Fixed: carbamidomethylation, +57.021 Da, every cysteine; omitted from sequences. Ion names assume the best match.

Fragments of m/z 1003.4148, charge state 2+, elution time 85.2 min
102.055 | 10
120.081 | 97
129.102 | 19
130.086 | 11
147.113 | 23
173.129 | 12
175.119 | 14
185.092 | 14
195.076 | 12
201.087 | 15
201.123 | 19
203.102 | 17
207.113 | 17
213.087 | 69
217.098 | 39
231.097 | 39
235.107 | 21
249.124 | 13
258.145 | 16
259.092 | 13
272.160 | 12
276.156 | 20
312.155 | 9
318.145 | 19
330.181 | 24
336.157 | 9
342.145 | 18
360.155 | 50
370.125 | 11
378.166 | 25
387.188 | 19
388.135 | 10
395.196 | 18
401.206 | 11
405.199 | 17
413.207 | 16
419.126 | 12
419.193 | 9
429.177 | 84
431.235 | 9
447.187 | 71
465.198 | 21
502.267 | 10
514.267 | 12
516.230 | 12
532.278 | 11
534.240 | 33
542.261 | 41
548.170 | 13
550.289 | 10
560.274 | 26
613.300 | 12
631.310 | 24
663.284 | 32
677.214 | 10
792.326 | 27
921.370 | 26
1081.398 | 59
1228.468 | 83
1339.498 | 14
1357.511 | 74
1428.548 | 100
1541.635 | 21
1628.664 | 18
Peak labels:
y1	147.11
y2	276.16
y3	405.20
y4	534.24
y5	663.28
y6	792.33
y7	921.37
y8	1081.40
y9	1228.47
y10	1357.51
y11	1428.55
y12	1541.64
y13	1628.66
b2	231.10
b3	378.17
b4	465.20
y1-H2O	129.10
y1-NH3	130.09
y2-H2O	258.15
y3-H2O	387.19
y4-H2O	516.23
y10-H2O	1339.50
b2-H2O	213.09
b3-H2O	360.16
b4-H2O	447.19
b5-H2O	560.27
b6-H2O	631.31
a1	102.06
a2	203.10
internal-SL-CO	173.13
internal-AE	201.09
internal-SL	201.12
internal-FS-CO	207.11
internal-FS-H2O	217.10
internal-FS	235.11
internal-TF	249.12
internal-EE	259.09
internal-SLA	272.16
internal-TFS-H2O	318.15
internal-TFS	336.16
internal-EEE-H2O	370.13
internal-EEE	388.14
internal-SLAE	401.21
internal-CEE	419.13
internal-CEEE	548.17
imm(F)	120.08
Suggested sequence: ETFSLAEFCEEEEEEK, probability 99%
PTMs: only the fixed ones
Molecular formula: C85H124N18O36S
Monoisotopic mass: 2004.8146 Da
Intensity explained: 80%
Taxon: Homo sapiens

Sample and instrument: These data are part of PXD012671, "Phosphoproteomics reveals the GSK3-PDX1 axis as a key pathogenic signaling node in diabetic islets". The study covers Homo sapiens and Mus musculus. The study maps proteome and phosphoproteome remodeling in pancreatic islets of obese diabetic mice versus controls and in human islets chronically exposed to high glucose, to identify signaling nodes such as GSK3-PDX1 that control insulin secretion. Only one human islet run is present here. Experimental condition: material: pancreatic islets. Digestion of the proteins employed trypsin. Run on Q Exactive, fragmented with HCD.